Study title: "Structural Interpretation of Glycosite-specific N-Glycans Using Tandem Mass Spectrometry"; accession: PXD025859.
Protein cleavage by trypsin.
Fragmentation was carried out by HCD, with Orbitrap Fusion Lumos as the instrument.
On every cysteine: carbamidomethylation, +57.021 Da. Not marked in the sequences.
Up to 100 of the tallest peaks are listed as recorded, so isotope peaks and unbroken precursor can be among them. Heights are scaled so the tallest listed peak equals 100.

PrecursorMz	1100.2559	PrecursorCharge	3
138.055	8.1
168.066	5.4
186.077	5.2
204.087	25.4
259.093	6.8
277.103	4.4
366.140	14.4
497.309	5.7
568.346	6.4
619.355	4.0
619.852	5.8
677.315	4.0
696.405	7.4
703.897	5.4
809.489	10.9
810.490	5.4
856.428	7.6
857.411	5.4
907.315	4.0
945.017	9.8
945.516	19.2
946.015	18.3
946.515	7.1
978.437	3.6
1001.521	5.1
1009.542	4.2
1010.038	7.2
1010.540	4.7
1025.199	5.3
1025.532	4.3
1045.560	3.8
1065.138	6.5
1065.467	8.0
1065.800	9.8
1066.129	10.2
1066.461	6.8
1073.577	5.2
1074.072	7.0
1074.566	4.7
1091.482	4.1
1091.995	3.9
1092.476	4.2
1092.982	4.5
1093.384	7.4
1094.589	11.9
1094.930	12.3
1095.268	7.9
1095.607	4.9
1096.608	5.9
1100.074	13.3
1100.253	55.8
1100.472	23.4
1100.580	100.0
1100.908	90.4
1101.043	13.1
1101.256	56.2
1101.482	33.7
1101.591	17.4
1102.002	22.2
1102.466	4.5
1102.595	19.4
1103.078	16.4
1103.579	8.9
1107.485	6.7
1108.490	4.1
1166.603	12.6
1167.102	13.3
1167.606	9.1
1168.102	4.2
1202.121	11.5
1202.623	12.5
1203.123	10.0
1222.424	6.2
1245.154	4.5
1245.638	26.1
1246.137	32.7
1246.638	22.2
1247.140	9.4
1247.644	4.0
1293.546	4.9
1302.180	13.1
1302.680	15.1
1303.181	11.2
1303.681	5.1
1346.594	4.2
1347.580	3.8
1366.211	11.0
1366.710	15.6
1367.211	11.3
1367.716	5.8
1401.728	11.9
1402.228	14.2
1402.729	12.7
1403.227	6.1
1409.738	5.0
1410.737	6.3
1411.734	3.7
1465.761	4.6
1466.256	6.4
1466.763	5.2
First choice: ILAAQAQLSAQ[+0.9840]GGAQPSVEAPAPPRPTATQ[+0.9840]LTR
Estimated confidence: 80%
Lower-ranked matches: ILAAQAQLSAQ[+0.9840]GGAQ[+0.9840]PSVEAPAPPRPTATQLTR - 20%
Organism: Mus musculus; Observed mass: 3297.746 Da
Matched peaks for the first candidate: 497.309 b5, 568.346 b6, 619.852 y11++, 696.405 b7, 703.897 y13++, 809.489 b8, 810.490 b8 13C, 945.516 y18++, 946.015 y18++ 13C, 946.515 y18++ 13C2, 1009.542 y19++, 1010.038 y19++ 13C, 1010.540 y19++ 13C2, 1073.577 y21++, 1074.072 y21++ 13C, 1074.566 y21++ 13C2, 1094.589 p-NH3+++, 1094.930 p-NH3+++ 13C, 1095.268 p-NH3+++ 13C2, 1095.607 p-NH3+++ 13C3, 1096.608 b11, 1100.253 p+++, 1100.580 p+++ 13C, 1100.908 p+++ 13C2, 1166.603 y23++, 1167.102 y23++ 13C, 1167.606 y23++ 13C2, 1168.102 y23++ 13C3, 1202.121 y24++, 1202.623 y24++ 13C, 1203.123 y24++ 13C2, 1245.638 y25++, 1246.137 y25++ 13C, 1246.638 y25++ 13C2, 1247.140 y25++ 13C3, 1302.180 y26++, 1302.680 y26++ 13C, 1303.181 y26++ 13C2, 1303.681 y26++ 13C3, 1366.211 y27++, 1366.710 y27++ 13C, 1367.211 y27++ 13C2, 1367.716 y27++ 13C3, 1401.728 y28++, 1402.228 y28++ 13C, 1402.729 y28++ 13C2, 1403.227 y28++ 13C3, 1409.738 b15, 1410.737 b15 13C, 1411.734 b15 13C2, 1465.761 y29++, 1466.256 y29++ 13C, 1466.763 y29++ 13C2